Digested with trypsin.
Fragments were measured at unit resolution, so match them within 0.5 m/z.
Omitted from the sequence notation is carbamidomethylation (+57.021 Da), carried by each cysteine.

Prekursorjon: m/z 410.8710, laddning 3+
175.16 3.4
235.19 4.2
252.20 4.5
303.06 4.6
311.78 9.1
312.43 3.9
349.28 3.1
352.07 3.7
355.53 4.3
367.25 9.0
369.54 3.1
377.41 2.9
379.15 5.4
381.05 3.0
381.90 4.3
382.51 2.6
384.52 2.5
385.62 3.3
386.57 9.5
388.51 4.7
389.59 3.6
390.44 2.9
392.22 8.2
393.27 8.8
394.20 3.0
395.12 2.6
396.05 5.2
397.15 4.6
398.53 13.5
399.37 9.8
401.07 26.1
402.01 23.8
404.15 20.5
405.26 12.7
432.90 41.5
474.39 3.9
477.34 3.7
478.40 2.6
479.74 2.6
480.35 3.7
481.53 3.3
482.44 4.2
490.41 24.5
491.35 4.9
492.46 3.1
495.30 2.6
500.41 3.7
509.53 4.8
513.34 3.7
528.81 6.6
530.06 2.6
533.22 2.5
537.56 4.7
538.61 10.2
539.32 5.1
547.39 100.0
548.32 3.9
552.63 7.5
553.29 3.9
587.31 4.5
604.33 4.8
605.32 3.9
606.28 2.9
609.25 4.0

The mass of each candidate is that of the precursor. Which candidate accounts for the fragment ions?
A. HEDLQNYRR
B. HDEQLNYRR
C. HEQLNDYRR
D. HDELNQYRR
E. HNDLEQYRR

Selected: E, HNDLEQYRR. A count of matched b and y ions gives 8 for A, 6 for B, 8 for C, 8 for D and 11 for E.

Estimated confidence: 99%
Assigned peaks: 175.16 is y1, 252.20 is b2, 311.78 is y4^2+, 367.25 is b3 or y5-H2O^2+, 432.90 is y6^2+, 490.41 is y7^2+, 547.39 is y8^2+, 609.25 is b5